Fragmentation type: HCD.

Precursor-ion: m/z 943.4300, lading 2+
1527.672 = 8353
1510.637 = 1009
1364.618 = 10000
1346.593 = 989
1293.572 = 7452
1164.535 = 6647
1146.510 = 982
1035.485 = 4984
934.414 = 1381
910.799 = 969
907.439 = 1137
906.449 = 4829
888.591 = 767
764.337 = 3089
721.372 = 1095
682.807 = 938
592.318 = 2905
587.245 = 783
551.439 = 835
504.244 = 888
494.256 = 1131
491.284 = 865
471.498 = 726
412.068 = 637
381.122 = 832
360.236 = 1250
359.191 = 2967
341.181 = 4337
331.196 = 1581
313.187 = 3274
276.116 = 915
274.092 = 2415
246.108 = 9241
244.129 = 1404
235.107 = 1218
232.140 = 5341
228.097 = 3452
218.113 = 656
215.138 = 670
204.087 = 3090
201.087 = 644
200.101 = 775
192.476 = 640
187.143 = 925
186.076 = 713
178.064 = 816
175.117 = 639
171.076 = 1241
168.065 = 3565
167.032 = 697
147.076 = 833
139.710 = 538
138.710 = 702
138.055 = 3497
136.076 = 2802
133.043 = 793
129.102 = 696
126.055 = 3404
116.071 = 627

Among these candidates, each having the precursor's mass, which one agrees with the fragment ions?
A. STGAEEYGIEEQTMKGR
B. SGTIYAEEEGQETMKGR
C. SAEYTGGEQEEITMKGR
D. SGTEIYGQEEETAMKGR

Choice B (SGTIYAEEEGQETMKGR).

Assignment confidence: confident, 99%
Fragment assignments: 1364.618 y12 | 246.108 b3 | 1527.672 y13 | 1293.572 y11 | 1164.535 y10 | 232.140 y2 | 1035.485 y9 | 906.449 y8 | 341.181 b4-H2O | 228.097 b3-H2O | 764.337 y13^2 | 359.191 b4 | 592.318 y5 | 136.076 imm(Y) | 331.196 a4 | 934.414 precursor-H2O^2 | 360.236 y3 | 235.107 internal-YA | 721.372 y6 | 1510.637 y13-NH3 | 1346.593 y12-H2O | 1146.510 y10-H2O | 682.807 y12^2 | 187.143 internal-TI-CO | 504.244 b5-H2O | 491.284 y4 | 215.138 internal-TI | 218.113 a3 | 201.087 internal-AE | 175.117 y1